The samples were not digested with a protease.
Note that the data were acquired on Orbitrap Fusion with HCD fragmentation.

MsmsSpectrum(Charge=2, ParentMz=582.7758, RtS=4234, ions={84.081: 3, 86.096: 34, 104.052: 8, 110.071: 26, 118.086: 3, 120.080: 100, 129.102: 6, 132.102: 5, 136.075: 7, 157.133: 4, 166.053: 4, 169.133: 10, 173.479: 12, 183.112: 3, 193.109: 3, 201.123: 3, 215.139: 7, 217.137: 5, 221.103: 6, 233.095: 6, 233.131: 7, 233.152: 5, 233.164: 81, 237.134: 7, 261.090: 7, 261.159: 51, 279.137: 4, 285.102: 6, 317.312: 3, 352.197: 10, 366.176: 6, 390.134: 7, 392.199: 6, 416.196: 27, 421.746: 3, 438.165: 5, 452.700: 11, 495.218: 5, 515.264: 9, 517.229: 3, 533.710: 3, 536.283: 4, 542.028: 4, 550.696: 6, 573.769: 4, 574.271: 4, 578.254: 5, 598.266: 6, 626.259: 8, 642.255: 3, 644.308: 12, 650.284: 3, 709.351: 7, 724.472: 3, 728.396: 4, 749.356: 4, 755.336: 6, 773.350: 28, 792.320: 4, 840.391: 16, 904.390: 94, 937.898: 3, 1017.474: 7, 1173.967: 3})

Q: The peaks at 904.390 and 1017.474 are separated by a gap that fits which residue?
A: The residue mass of leucine or isoleucine (L/I) is 113.084, which matches the gap of 113.084.

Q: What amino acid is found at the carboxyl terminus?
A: L/I (leucine or isoleucine).

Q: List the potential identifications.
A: FLMEEVHM[+15.9949]I [confident, 99%]

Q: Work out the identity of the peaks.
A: 86.096 -> imm. L/I; 104.052 -> imm. M; 110.071 -> imm. H; 120.080 -> imm. F; 132.102 -> y1; 215.139 -> y2-CH4SO; 233.095 -> int(ME-CO); 233.164 -> a2; 237.134 -> int(VH); 261.090 -> int(ME); 261.159 -> b2; 279.137 -> y2; 285.102 -> int(HM[+15.9949]); 352.197 -> y3-CH4SO; 366.176 -> int(EVH); 390.134 -> int(MEE); 392.199 -> b3; 416.196 -> y3; 452.700 -> y7++; 495.218 -> int(EEVH); 515.264 -> y4; 517.229 -> b8++; 573.769 -> precursor-H2O++; 574.271 -> precursor-H2O++ M+1; 644.308 -> y5; 650.284 -> b5; 709.351 -> y6-CH4SO; 749.356 -> b6; 755.336 -> y6-H2O; 773.350 -> y6; 840.391 -> y7-CH4SO; 904.390 -> y7; 1017.474 -> y8

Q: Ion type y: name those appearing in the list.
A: y1, y2, y3, y4, y5, y6, y7 and y8.

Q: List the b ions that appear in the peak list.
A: b2, b3, b5, b6 and b8.

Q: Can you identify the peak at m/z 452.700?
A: m/z 452.700 corresponds to y7++, i.e. the last 7 residues (MEEVHMI), charge 2+.